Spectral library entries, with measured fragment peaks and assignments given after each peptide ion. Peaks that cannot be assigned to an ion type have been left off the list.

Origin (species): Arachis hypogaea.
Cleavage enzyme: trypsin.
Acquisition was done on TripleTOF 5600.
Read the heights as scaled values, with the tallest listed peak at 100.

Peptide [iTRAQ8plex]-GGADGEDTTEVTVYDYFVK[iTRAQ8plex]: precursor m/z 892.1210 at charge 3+
136.076  37.9 (imm(Y)); 362.236  27.5 (b1); 451.319  100.0 (y1); 550.385  29.7 (y2); 605.311  39.1 (b4);
697.461  41.3 (y3); 791.379  38.2 (b6); 906.403  48.1 (b7); 1090.490  30.9 (b9-H2O); 1138.618  21.7 (y6);
1237.568  29.8 (b10)
Confidence: 99%

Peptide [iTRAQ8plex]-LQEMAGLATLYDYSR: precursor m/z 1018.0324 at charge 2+
175.118  1.2 (y1); 305.213  2.2 (whole tag); 418.299  9.9 (b1); 425.221  5.7 (y3); 546.366  2.5 (b2);
675.404  3.1 (b3); 703.307  1.8 (y5); 806.434  1.4 (b4); 877.470  2.0 (b5); 917.434  1.4 (y7);
934.487  1.7 (b6); 988.466  1.4 (y8); 1009.530  1.9 (precursor-NH3++); 1047.579  1.8 (b7); 1118.632  1.3 (b8);
1158.568  1.1 (y10); 1201.667  1.2 (b9-H2O); 1360.650  1.2 (y12); 1489.711  3.4 (y13); 2035.052  100.0 (precursor)
Confidence: 99%

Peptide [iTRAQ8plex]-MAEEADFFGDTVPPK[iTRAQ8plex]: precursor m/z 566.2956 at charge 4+
305.213  26.2 (whole tag); 323.214  45.8 (y3++); 436.254  49.7 (b1); 451.320  100.0 (y1); 507.291  33.5 (b2);
548.371  28.9 (y2); 636.333  21.2 (b3); 951.440  33.2 (b6)
Confidence: 99%